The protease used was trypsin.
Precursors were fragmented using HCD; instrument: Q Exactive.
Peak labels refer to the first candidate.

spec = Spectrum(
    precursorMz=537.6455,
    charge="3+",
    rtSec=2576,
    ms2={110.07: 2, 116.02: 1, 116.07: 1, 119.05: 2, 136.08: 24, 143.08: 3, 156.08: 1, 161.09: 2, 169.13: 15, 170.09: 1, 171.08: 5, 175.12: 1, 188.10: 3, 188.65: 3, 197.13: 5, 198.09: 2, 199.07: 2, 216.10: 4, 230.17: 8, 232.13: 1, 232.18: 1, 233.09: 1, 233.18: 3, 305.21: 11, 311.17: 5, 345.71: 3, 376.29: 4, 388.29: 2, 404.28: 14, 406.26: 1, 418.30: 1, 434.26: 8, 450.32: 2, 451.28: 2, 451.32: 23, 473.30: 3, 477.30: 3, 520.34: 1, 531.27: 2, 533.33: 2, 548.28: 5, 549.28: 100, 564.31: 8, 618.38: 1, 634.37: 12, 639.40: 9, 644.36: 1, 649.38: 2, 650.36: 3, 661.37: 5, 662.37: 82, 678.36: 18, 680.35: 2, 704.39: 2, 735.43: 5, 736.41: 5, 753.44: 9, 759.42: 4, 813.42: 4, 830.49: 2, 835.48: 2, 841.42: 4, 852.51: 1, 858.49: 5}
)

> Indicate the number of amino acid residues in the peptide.
9 residues in total.

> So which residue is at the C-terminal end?
Residue: lysine (K).

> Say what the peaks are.
451.32: y(1) | 639.40: y(3) | 753.44: y(4) | 852.51: y(5) | 434.26: b(1) | 549.28: b(2) | 662.37: b(3) | 759.42: b(4) | 858.49: b(5) | 520.34: y(2)-H2O | 735.43: y(4)-H2O | 736.41: y(4)-NH3 | 835.48: y(5)-NH3 | 531.27: b(2)-H2O | 644.36: b(3)-H2O | 406.26: a(1) | 634.37: a(3) | 830.49: a(5) | 169.13: int. PV-CO | 188.10: int. NT-CO | 197.13: int. PV | 198.09: int. NT-H2O | 216.10: int. NT | 311.17: int. PVN | 305.21: cleaved tag

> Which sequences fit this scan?
[+304.2071]-EDLPVNTSK[+304.2071] (confidence 99%)

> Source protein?
Protein LYRIC (MTDH, Q86UE4), residues 471 to 479.

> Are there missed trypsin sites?
None present.

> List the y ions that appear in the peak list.
y1, y3, y4 and y5.

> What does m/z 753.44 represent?
m/z 753.44 is identified as y(4), representing the last 4 residues (NTSK), charge 1+.